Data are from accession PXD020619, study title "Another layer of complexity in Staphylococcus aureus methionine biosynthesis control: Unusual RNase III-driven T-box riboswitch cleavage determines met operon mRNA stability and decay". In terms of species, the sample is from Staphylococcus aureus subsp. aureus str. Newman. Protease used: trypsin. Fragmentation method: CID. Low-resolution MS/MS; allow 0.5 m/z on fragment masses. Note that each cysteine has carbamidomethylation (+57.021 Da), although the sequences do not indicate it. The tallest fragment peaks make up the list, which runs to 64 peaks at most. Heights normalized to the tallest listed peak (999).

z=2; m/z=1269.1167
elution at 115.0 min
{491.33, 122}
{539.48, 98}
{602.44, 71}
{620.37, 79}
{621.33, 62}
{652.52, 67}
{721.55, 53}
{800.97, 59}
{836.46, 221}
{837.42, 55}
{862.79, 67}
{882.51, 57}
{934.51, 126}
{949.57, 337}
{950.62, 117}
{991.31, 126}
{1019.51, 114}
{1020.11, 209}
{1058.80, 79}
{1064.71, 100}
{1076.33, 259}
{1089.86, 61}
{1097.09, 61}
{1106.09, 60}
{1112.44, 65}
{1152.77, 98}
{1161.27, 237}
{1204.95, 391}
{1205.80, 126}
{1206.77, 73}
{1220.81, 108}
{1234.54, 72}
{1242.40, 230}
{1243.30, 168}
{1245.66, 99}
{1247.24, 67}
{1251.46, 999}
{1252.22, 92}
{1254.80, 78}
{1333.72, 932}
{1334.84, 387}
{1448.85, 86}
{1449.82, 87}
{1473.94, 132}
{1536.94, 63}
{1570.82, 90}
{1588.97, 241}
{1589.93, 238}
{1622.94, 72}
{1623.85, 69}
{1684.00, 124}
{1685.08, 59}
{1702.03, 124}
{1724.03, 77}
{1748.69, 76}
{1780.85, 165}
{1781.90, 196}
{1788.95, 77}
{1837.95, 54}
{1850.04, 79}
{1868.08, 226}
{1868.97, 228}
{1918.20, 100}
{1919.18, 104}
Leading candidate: ESGLLGLSGTSSDLRDLSEEAESGK (prob. 0.99)
Modified residues: none | Molecular formula: C103H173N29O45 | Theoretical neutral mass: 2536.2140 Da | Intensity explained: 68% | Cleavages seen: 18 of 24 | From protein: Acetate kinase (ackA, A6QHP5) | Residues: 270-294 | Residues the ladder does not order: G3-L4, A21-K25
Explained peaks:
491.33 y5
620.37 y6
836.46 y8
949.57 y9
1064.71 y10
1220.81 y11
1333.72 y12
1448.85 y13
1622.94 y15
1724.03 y16
862.79 y16++
1780.85 y17
1868.08 y18
934.51 y18++
991.31 y19++
1019.51 y20++
1076.33 y21++
1161.27 y23++
1204.95 y24++
1089.86 b12
1473.94 b15
1588.97 b16
1702.03 b17
1788.95 b18
1918.20 b19
602.44 y6-H2O
1850.04 y18-H2O
539.48 b6-H2O
652.52 b7-H2O
1570.82 b16-H2O
1684.00 b17-H2O
837.42 y8 isotope
950.62 y9 isotope
1334.84 y12 isotope
1449.82 y13 isotope
1589.93 b16 isotope
1623.85 y15 isotope
1781.90 y17 isotope
1868.97 y18 isotope
1919.18 b19 isotope